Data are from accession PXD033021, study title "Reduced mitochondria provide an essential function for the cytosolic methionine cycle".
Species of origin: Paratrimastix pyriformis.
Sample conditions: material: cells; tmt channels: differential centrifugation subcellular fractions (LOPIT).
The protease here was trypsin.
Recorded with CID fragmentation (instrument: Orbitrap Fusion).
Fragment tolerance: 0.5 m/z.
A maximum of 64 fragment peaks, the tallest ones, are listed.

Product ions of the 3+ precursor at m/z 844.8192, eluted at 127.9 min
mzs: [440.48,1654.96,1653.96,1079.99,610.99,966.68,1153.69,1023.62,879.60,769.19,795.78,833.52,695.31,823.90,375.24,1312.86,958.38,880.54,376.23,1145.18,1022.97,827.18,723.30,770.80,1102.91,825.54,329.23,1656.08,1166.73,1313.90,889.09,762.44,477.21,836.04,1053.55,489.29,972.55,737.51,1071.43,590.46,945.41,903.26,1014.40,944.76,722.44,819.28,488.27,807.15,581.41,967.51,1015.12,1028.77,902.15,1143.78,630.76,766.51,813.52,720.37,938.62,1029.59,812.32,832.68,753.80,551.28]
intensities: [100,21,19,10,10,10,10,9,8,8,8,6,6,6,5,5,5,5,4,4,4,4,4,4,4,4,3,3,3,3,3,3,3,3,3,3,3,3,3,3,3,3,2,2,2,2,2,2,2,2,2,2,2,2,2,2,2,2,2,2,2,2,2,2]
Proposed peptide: NLFILGATNRPDILDPAILRPGR
Estimated confidence: fairly high, 90%
Modified residues: none
Theoretical neutral mass: 2531.4336 Da
Matched intensity: 59%
Cleavages seen: 8 of 22
Source protein: Cell division control protein 48 E (PAPYR_6990, A0ABQ8UE22)
Protein positions: 682-704
Taxon: Paratrimastix pyriformis
Order not fixed by the main ion series: N1-L2, G6-N9, R10-D12, I13-D15, P16-R20, P21-R23
Explained peaks: 329.23 y3, 879.60 y8, 440.48 y8 2+, 610.99 y11 2+, 966.68 y18 2+, 1079.99 y20 2+, 769.19 y21 3+, 375.24 b3, 488.27 b4, 944.76 b9, 1312.86 b12, 1653.96 b15, 1102.91 b20 2+, 581.41 y5-NH3, 813.52 b8-NH3, 880.54 y8 M+1, 1313.90 b12 M+1, 1654.96 b15 M+1